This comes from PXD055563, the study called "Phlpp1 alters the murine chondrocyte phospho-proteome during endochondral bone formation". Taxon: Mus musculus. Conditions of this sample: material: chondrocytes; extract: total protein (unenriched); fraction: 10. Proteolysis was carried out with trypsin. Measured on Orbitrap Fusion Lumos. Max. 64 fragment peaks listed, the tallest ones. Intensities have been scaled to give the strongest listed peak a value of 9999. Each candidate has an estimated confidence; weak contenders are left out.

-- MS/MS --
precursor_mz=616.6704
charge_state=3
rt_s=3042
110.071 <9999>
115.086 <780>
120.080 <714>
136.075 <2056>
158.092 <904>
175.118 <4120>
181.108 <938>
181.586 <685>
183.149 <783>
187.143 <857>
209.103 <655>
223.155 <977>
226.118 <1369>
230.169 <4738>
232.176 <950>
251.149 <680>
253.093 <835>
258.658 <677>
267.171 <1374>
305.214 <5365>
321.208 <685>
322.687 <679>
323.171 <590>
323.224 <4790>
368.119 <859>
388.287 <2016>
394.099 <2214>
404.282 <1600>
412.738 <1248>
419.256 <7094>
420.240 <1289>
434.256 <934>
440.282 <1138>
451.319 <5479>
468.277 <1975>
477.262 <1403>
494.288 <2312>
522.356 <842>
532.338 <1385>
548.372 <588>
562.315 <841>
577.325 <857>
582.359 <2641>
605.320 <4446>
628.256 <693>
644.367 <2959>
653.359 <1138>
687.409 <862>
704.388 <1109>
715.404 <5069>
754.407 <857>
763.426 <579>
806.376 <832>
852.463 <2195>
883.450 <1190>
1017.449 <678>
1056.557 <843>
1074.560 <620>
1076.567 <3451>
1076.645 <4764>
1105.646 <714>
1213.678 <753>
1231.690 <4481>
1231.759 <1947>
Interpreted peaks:
m/z 451.319: y1
m/z 582.359: y2
m/z 754.407: y4
m/z 883.450: y5
m/z 419.256: b1
m/z 644.367: b3
m/z 715.404: b4
m/z 852.463: b5
m/z 687.409: a4
m/z 110.071: H immonium
m/z 305.214: tag ion
Candidates:
  (+304.21)-NPQAHIEGN(+0.98)MK(+304.21) [95%]
Modifications: a TMTpro tag on the N-terminus, deamidation on N9 and a TMTpro tag on K11 | Chemical formula: C67[13C]14H132N18[15N]4O24S | Theoretical neutral mass: 1846.9857 Da | Mass error: +2.0 ppm | Matched intensity: 36% | Backbone bonds with an ion: 8 of 10 | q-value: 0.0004 | Protein match: GDP-mannose 4,6 dehydratase (Gmds, Q8K0C9) | Stretches of unproven order: P2-Q3, G8-N9